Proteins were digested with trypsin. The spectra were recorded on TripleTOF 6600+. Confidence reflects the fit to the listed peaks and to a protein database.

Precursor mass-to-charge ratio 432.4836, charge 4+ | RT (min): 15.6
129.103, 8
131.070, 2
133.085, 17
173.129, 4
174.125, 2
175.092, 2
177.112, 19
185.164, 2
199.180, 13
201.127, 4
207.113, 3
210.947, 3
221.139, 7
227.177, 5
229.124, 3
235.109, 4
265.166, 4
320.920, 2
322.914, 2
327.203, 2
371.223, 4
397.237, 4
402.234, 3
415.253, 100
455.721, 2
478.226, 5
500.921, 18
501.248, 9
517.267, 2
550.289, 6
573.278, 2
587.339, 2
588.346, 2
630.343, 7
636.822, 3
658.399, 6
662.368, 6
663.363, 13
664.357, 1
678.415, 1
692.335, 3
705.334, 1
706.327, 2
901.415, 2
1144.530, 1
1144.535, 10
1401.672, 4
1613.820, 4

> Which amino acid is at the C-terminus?
R = arginine.

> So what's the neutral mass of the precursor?
The value is 1725.905 Da, the product of (m/z − 1.00728) and 4.

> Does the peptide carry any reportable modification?
No, none to report.

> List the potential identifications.
LIVEKPFGHDLESSR 0.99

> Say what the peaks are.
y3 2+ = 175.092 | a2 = 199.180 | b2 = 227.177 | y4 = 478.226 | y13 3+ = 500.921 | y11 2+ = 636.822 | y12-H2O 2+ = 692.335 | y6 = 706.327 | y10 = 1144.535 | y12 = 1401.672 | y14 = 1613.820

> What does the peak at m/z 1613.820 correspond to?
The ion observed at m/z 1613.820 is y14. It represents the last 14 residues (IVEKPFGHDLESSR), charge 1+.